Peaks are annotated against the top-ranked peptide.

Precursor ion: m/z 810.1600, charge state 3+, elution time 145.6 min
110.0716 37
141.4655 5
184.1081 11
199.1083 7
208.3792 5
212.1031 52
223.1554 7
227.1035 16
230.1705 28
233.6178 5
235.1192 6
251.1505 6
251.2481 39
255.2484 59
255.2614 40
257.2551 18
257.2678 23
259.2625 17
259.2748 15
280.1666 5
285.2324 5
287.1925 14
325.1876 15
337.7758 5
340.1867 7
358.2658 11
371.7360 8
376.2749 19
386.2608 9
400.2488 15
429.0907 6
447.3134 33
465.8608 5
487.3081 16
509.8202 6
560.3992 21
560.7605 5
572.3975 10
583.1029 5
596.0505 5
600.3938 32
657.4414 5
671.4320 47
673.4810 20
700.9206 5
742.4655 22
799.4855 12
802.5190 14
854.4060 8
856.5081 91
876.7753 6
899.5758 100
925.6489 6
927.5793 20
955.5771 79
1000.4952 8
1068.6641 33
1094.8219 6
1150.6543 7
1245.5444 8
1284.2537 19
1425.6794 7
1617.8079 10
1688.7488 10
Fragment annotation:
376.2749 → y1
447.3134 → y2
560.3992 → y3
673.4810 → y4
802.5190 → y5
899.5758 → y6
287.1925 → b1
386.2608 → b2
487.3081 → b3
600.3938 → b4
671.4320 → b5
742.4655 → b6
799.4855 → b7
856.5081 → b8
955.5771 → b9
1068.6641 → b10
509.8202 → y7-H2O++
358.2658 → a2
572.3975 → a4
927.5793 → a9
184.1081 → int PN-CO
199.1083 → int PE-CO
212.1031 → int PN
223.1554 → int IH-CO
227.1035 → int PE
235.1192 → int HP
251.1505 → int IH
325.1876 → int LPN
340.1867 → int PEL
110.0716 → H immonium
230.1705 → intact tag
Possible identities:
1) (tmt)-GVTIAAGGVLPNIHPELLAK(tmt) (99%)
Modified residues: a TMT 6/10/11-plex tag on the N-terminus and a TMT 6/10/11-plex tag on K20; Formula: C106[13C]8H192N26[15N]2O29; Explained intensity: 67%; Backbone bonds with an ion: 16 of 19; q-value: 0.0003; Measured neutral mass: 2427.458 Da; Residues whose order the peaks leave open: P11-H14

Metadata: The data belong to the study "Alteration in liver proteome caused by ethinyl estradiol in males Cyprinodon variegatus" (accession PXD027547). Organism: Cyprinodon variegatus. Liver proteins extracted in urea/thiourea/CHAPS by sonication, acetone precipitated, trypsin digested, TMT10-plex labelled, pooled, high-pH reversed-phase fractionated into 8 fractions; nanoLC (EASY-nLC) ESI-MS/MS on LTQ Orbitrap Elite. Recorded for this sample: run type: fraction series; material: liver; sex: male; TMT mix: 5 ethinyl estradiol 100 ng/L pools and 5 solvent control (DMSO) pools; time: 7 days exposure. Digestion was done with trypsin. The mass spectrometer used for acquisition was LTQ Orbitrap Elite.